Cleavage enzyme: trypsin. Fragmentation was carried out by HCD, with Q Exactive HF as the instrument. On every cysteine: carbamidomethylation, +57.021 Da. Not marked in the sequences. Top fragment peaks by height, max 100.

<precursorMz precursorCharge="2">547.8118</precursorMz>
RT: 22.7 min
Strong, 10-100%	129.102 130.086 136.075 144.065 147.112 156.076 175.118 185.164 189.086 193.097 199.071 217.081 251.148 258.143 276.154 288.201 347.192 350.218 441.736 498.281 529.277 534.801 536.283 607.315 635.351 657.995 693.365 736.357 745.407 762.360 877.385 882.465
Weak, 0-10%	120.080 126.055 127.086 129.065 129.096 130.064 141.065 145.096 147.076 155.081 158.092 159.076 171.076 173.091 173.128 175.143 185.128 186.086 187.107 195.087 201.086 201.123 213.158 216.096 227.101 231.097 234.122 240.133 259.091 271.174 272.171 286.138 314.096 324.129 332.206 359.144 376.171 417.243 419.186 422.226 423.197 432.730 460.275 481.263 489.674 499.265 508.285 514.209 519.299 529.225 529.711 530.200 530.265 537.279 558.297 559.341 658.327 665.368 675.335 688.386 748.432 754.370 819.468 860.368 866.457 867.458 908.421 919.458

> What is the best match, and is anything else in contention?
{"VLHGEVIAEK": "99%"}

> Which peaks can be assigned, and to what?
129.102 is y1-H2O, 130.086 is y1-NH3, 147.112 is y1, 185.164 is a2, 213.158 is b2, 258.143 is y2-H2O, 276.154 is y2, 286.138 is internal-GEV, 324.129 is internal-HGE, 332.206 is b3-H2O, 347.192 is y3, 350.218 is b3, 423.197 is internal-HGEV, 432.730 is y8-H2O++, 441.736 is y8++, 460.275 is y4, 498.281 is y9++, 508.285 is a5, 536.283 is b5, 559.341 is y5, 635.351 is b6, 688.386 is y6, 745.407 is y7, 748.432 is b7, 819.468 is b8, 882.465 is y8

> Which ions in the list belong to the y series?
y1, y2, y3, y4, y5, y6, y7, y8 and y9.

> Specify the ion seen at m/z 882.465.
m/z 882.465 is labelled y8, which refers to the last 8 residues (HGEVIAEK), charge 1+.